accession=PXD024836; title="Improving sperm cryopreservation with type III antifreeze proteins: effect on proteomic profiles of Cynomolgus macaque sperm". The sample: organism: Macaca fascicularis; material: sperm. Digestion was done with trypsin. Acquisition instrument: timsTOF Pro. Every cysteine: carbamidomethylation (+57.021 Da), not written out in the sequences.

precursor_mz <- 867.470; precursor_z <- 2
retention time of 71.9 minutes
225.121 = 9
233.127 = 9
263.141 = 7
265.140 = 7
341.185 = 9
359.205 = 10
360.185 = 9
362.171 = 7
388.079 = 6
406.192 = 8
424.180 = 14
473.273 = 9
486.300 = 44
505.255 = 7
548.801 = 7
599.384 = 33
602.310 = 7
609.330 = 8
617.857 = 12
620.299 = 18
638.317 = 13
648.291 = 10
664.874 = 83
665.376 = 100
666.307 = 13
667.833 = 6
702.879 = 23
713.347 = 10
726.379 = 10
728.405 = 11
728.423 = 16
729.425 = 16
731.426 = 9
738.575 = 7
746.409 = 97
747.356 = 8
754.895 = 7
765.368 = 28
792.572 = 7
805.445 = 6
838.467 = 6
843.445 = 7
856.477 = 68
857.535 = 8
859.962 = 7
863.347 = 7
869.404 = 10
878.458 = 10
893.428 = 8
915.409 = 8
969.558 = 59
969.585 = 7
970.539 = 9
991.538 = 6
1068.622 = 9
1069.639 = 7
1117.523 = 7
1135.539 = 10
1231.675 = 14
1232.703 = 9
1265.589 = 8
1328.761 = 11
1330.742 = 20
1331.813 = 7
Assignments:
mz,ion
665.38,y11++ isotope
746.41,y12++
664.87,y11++
856.48,y7+
486.30,y4+
599.38,y5+
765.37,b6+
702.88,b11++
728.42,y6+
1231.68,y10+
424.18,int YPY
666.31,b5+
638.32,a5+
1328.76,y11+
648.29,b5-H2O+
1135.54,b9+
878.46,b7+
473.27,int PYVI
225.12,b2-H2O+
1068.62,y9+
360.19,int PYV
406.19,b3+
747.36,b6-H2O+
969.59,y8+
838.47,y7-H2O+
Sequences that fit: {"EIYPYVIQELRPTL": "99%"}
Theoretical neutral mass: 1732.9400 Da; Share of listed intensity explained: 63%; Backbone bonds with an ion: 10 of 13; Peptide ends: one end was not made by the enzyme